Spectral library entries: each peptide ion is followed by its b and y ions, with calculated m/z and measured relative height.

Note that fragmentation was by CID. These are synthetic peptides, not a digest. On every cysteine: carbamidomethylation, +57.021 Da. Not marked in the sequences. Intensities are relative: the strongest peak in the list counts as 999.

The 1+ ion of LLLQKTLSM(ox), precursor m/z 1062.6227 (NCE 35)
mass=340.26;height=50 (b3) | mass=467.22;height=20 (y4)
mass=468.32;height=170 (b4) | mass=595.31;height=180 (y5)
mass=596.41;height=240 (b5) | mass=697.46;height=500 (b6)
mass=723.37;height=120 (y6) | mass=810.54;height=999 (b7)
mass=836.45;height=230 (y7) | mass=897.58;height=859 (b8)
mass=949.54;height=20 (y8)

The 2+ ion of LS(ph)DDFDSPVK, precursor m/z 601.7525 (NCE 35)
mass=246.18;height=70 (y2) | mass=273.15;height=20 (y5 2+)
mass=281.09;height=70 (b2) | mass=343.23;height=170 (y3)
mass=396.12;height=40 (b3) | mass=404.20;height=10 (y7 2+)
mass=430.27;height=999 (y4) | mass=461.71;height=50 (y8 2+)
mass=511.14;height=90 (b4) | mass=545.29;height=380 (y5)
mass=658.21;height=30 (b5) | mass=692.36;height=220 (y6)
mass=773.24;height=230 (b6) | mass=807.39;height=160 (y7)
mass=860.27;height=50 (b7) | mass=922.42;height=220 (y8)
mass=957.32;height=10 (b8) | mass=1056.39;height=60 (b9)
mass=1089.41;height=110 (y9)

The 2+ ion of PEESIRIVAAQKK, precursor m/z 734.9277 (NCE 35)
mass=227.10;height=40 (b2) | mass=275.21;height=90 (y2)
mass=356.15;height=80 (b3) | mass=356.68;height=10 (b6 2+)
mass=403.27;height=40 (y3) | mass=413.23;height=30 (b7 2+)
mass=443.18;height=20 (b4) | mass=457.30;height=10 (y8 2+)
mass=462.76;height=50 (b8 2+) | mass=474.30;height=120 (y4)
mass=498.28;height=80 (b9 2+) | mass=533.80;height=90 (b10 2+)
mass=545.34;height=200 (y5) | mass=556.26;height=10 (b5)
mass=557.36;height=200 (y10 2+) | mass=597.83;height=220 (b11 2+)
mass=621.88;height=460 (y11 2+) | mass=644.41;height=80 (y6)
mass=661.88;height=490 (b12 2+) | mass=686.40;height=80 (y12 2+)
mass=712.36;height=230 (b6) | mass=757.49;height=50 (y7)
mass=825.45;height=140 (b7) | mass=913.59;height=60 (y8)
mass=924.51;height=599 (b8) | mass=995.55;height=470 (b9)
mass=1026.68;height=20 (y9) | mass=1066.59;height=639 (b10)
mass=1113.71;height=60 (y10) | mass=1194.65;height=999 (b11)
mass=1242.75;height=40 (y11) | mass=1322.74;height=280 (b12)

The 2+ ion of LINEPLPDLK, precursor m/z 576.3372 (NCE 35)
mass=227.18;height=200 (b2) | mass=260.20;height=130 (y2)
mass=341.22;height=130 (b3) | mass=375.22;height=20 (y3)
mass=406.23;height=10 (y7 2+) | mass=463.25;height=240 (y8 2+)
mass=470.26;height=420 (b4) | mass=472.28;height=250 (y4)
mass=519.80;height=40 (y9 2+) | mass=567.31;height=330 (b5)
mass=585.36;height=10 (y5) | mass=680.40;height=160 (b6)
mass=682.41;height=999 (y6) | mass=777.45;height=10 (b7)
mass=811.46;height=170 (y7) | mass=892.48;height=210 (b8)
mass=925.50;height=969 (y8) | mass=1005.56;height=70 (b9)

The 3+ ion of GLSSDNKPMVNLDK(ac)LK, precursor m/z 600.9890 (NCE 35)
mass=258.14;height=20 (b3) | mass=386.73;height=30 (y6 2+)
mass=430.30;height=20 (y3) | mass=436.27;height=40 (y7 2+)
mass=460.20;height=20 (b5) | mass=515.26;height=60 (b10 2+)
mass=545.33;height=200 (y4) | mass=550.31;height=40 (y9 2+)
mass=572.28;height=60 (b11 2+) | mass=574.25;height=20 (b6)
mass=614.36;height=40 (y10 2+) | mass=628.82;height=70 (b12 2+)
mass=658.41;height=80 (y5) | mass=671.38;height=130 (y11 2+)
mass=686.33;height=10 (b13 2+) | mass=702.34;height=20 (b7)
mass=728.90;height=170 (y12 2+) | mass=771.39;height=10 (b14 2+)
mass=772.46;height=430 (y6) | mass=815.93;height=999 (y14 2+)
mass=827.93;height=20 (b15 2+) | mass=871.52;height=30 (y7)
mass=930.43;height=30 (b9) | mass=1029.50;height=30 (b10)